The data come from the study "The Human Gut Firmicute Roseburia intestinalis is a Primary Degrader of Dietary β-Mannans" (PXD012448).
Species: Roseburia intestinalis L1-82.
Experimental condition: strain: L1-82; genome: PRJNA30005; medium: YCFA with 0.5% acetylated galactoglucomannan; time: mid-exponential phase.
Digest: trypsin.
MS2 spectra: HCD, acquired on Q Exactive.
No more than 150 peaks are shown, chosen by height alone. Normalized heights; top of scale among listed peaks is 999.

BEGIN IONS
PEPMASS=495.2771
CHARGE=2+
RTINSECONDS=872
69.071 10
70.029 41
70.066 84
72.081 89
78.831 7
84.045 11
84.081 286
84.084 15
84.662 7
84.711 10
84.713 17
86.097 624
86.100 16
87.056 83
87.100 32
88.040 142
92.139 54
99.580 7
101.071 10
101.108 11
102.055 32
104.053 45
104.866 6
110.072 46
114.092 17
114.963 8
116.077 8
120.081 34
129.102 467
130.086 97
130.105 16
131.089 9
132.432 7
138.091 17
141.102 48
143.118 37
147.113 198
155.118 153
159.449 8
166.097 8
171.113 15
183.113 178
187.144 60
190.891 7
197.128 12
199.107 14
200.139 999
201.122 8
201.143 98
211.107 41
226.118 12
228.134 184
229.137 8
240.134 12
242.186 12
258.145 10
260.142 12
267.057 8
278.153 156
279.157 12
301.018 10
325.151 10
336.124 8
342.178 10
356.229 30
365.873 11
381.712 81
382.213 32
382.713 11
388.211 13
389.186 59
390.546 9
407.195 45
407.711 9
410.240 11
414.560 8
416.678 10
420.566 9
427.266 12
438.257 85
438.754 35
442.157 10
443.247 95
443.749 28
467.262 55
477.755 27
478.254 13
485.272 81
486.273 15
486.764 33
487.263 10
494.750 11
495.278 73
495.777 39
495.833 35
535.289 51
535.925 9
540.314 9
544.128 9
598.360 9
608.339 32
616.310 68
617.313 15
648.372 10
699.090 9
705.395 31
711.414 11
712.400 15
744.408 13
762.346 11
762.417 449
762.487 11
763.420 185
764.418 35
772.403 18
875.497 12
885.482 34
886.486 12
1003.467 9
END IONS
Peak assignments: 147.11 y1 +K | 278.15 y2 +M | 407.20 y3 +E | 535.29 y4 +K | 648.37 y5 +I | 705.40 y6 +G | 762.42 y7 +G | 381.71 y7++ | 875.50 y8 +L | 438.26 y8++ | 228.13 b2 +NL | 342.18 b4 +GG | 712.40 b7 +IKE | 129.10 y1-H2O | 130.09 y1-NH3 | 260.14 y2-H2O | 389.19 y3-H2O | 744.41 y7-H2O | 211.11 b2-NH3 | 325.15 b4-NH3 | 87.06 a1 | 200.14 a2 | 486.76 parent-NH3++ | 495.28 parent++ | 143.12 LG-CO internal | 171.11 LG internal | 240.13 KE-H2O internal | 242.19 IK internal | 258.15 KE internal | 356.23 GGIK internal | 84.05 immonium E-H2O | 84.08 immonium K-NH3 | 86.10 immonium L/I | 101.11 immonium K | 102.06 immonium E | 104.05 immonium M | 87.10 immonium L/I iso1 | 130.11 y1-H2O iso1 | 131.09 y1-NH3 iso1 | 201.14 a2 iso1 | 229.14 b2 iso1 | 279.16 y2 iso1 | 382.21 y7++ iso1 | 382.71 y7++ iso2 | 438.75 y8++ iso1 | 487.26 parent-NH3++ iso1 | 495.78 parent++ iso1 | 763.42 y7 iso1 | 764.42 y7 iso2
First choice: NLGGIKEMK
Conf.: very high, 99%
Modified residues: none
Elemental formula: C42H76N12O13S
Theoretical neutral mass: 988.5376 Da
Precursor error: +2.1 ppm
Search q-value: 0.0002
Measured neutral mass: 988.540 Da
Order not shown by the fragments: none